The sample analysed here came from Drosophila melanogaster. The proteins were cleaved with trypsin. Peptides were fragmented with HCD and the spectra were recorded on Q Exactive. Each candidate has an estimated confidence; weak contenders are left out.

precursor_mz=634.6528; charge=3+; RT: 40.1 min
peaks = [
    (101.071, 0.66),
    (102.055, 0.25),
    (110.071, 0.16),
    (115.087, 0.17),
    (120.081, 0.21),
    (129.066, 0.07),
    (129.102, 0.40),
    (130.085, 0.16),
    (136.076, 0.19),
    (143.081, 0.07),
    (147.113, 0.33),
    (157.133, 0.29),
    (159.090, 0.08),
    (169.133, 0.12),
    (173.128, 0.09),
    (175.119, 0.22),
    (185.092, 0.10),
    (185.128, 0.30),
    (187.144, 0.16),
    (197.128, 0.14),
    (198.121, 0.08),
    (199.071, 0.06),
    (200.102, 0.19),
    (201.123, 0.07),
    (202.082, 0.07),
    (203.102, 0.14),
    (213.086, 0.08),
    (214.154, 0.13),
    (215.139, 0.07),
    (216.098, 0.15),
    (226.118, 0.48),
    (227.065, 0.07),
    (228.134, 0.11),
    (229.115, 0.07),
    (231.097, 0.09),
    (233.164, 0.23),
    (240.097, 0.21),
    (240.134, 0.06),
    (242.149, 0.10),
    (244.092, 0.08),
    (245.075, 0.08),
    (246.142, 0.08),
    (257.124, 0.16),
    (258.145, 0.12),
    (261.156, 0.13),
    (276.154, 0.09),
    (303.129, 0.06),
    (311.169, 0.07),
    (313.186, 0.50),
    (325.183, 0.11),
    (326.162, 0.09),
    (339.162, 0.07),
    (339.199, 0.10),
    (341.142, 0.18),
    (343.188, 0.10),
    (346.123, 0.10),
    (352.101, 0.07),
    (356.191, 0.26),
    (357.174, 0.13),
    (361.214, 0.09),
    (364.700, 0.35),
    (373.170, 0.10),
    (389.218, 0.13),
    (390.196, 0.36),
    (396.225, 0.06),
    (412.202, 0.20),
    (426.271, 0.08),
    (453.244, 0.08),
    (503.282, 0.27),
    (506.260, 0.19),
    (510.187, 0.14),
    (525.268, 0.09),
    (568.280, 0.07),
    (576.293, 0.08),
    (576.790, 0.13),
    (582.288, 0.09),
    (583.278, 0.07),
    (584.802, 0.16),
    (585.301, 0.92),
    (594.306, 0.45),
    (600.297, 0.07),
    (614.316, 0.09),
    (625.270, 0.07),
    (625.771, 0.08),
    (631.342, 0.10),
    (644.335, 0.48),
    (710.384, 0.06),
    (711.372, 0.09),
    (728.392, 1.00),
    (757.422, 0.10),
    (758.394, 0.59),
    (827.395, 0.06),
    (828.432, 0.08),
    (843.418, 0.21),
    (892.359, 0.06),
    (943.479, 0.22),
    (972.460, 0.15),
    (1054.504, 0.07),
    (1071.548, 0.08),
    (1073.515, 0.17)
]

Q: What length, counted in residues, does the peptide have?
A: Number of residues: 17.

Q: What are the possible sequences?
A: IAQITNSTTEDPQINEK
Chance of being right: 99%
Runners-up: none close

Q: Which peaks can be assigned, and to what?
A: 147.113 y1; 276.154 y2; 390.196 y3; 503.282 y4; 631.342 y5; 364.700 y6++; 843.418 y7; 972.460 y8; 1073.515 y9; 185.128 b2; 313.186 b3; 426.271 b4; 728.392 b7; 129.102 y1-H2O; 130.085 y1-NH3; 258.145 y2-H2O; 373.170 y3-NH3; 614.316 y5-NH3; 710.384 b7-H2O; 711.372 b7-NH3; 157.133 a2; 303.129 internal TNS; 339.199 internal PQI; 341.142 internal DPQ; 346.123 internal TED; 356.191 internal QIN; 357.174 internal INE; 453.244 internal PQIN; 582.288 internal PQINE; 101.071 immonium Q; 102.055 immonium E

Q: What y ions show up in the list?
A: y1, y2, y3, y4, y5, y6, y7, y8 and y9.

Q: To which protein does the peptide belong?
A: Protein lingerer (lig, Q86S05), residues 72 to 88.

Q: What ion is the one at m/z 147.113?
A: m/z 147.113 corresponds to y1, i.e. the last residue (K), charge 1+.